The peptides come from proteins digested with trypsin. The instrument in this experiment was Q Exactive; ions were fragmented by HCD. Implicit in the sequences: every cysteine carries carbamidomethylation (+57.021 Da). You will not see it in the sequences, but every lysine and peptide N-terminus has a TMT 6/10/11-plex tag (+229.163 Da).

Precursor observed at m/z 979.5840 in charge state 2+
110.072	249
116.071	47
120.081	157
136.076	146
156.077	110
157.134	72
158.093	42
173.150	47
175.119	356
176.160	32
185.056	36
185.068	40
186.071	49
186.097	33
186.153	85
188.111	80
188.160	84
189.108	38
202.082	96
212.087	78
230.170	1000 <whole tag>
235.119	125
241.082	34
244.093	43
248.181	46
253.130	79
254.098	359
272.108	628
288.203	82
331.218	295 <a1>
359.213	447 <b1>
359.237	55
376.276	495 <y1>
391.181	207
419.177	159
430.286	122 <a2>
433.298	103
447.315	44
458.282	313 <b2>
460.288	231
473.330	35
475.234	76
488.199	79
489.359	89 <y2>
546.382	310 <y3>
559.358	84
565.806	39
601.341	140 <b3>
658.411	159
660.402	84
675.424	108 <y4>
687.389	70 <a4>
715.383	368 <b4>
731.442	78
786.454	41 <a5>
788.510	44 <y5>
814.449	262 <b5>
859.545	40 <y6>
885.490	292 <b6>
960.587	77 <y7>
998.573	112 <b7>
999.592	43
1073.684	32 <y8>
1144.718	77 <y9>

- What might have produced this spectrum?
    EVE[Methyl]NVAITALEGLK: 90%

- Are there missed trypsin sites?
  Zero.

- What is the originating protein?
  Creatine kinase S-type, mitochondrial (Ckmt2, Q6P8J7), residues 187 to 200.

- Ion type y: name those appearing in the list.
  y1, y2, y3, y4, y5, y6, y7, y8 and y9.

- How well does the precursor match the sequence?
  A theoretical m/z of 979.5823 puts the error at +1.7 ppm.